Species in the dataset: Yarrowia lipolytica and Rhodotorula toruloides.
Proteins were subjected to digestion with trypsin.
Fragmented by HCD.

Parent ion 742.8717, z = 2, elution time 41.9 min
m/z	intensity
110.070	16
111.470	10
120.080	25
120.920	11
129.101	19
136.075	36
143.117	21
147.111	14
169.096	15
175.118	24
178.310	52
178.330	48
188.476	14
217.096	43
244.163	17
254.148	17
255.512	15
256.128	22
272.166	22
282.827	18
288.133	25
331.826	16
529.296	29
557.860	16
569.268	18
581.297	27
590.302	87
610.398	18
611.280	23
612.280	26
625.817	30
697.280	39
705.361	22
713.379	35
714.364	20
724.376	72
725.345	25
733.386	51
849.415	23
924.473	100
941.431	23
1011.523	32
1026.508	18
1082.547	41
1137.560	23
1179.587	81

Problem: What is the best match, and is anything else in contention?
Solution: FSAPASPNPSPGLDK (confidence 0.99)

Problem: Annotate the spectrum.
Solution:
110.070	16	?
111.470	10	?
120.080	25	F immonium
120.920	11	?
129.101	19	y(1)-H2O
136.075	36	?
143.117	21	?
147.111	14	y(1)
169.096	15	internal-AP
175.118	24	?
178.310	52	?
178.330	48	?
188.476	14	?
217.096	43	b(2)-H2O
244.163	17	?
254.148	17	?
255.512	15	?
256.128	22	internal-SAP
272.166	22	?
282.827	18	?
288.133	25	b(3)-H2O
331.826	16	?
529.296	29	y(5)
557.860	16	?
569.268	18	?
581.297	27	y(12)-H2O(2+)
590.302	87	y(12)(2+)
610.398	18	?
611.280	23	?
612.280	26	?
625.817	30	y(13)(2+)
697.280	39	?
705.361	22	?
713.379	35	y(7)
714.364	20	?
724.376	72	?
725.345	25	?
733.386	51	?
849.415	23	?
924.473	100	y(9)
941.431	23	?
1011.523	32	y(10)
1026.508	18	?
1082.547	41	y(11)
1137.560	23	?
1179.587	81	y(12)

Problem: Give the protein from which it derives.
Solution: BY PROTMAP: gi|342320931|gb|EGU12869.1| Proteophosphoglycan ppg4 [Rhodotorula glutinis ATCC 204091] (FGENESH: predicted gene_5.295, A0A0K3CAW4, Rhodotorula toruloides), residues 255 to 269; the same sequence is also encoded elsewhere (other genes: 2).